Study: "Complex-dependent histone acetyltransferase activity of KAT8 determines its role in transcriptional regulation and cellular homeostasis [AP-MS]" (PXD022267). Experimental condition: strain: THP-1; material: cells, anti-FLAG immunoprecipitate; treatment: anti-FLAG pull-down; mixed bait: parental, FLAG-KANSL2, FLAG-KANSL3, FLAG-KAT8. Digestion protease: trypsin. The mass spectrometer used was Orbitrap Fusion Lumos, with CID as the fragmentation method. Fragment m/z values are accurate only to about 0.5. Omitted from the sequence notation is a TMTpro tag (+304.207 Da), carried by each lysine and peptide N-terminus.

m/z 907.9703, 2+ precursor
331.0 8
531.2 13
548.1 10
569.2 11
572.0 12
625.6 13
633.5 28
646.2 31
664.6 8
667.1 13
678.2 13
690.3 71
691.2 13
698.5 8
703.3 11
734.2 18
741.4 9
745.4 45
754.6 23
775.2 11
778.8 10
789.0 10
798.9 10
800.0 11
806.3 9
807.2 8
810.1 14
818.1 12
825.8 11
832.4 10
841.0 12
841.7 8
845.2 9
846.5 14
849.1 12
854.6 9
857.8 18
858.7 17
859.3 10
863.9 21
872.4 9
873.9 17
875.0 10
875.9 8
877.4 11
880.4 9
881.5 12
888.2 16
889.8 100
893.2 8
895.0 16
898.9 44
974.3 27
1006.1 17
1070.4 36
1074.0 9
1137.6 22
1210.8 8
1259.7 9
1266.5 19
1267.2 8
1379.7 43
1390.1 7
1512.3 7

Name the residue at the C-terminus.
That is serine (S).

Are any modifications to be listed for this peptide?
No reportable modification.

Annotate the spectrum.
678.2 [y6], 1070.4 [y10], 646.2 [b3], 745.4 [b4], 846.5 [b5], 1137.6 [b8], 1379.7 [b10], 331.0 [y3-18], 531.2 [y5-18], 898.9 [prec-18^2]

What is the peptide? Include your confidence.
DLLVTGAYEISDQS (secure, 99%)

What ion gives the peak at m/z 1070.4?
m/z 1070.4 corresponds to y10, i.e. the last 10 residues (TGAYEISDQS), charge 1+.

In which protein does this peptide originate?
Transmembrane emp24 domain-containing protein 10 (TMED10, P49755), residues 51 to 64.

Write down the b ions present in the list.
b3, b4, b5, b8 and b10.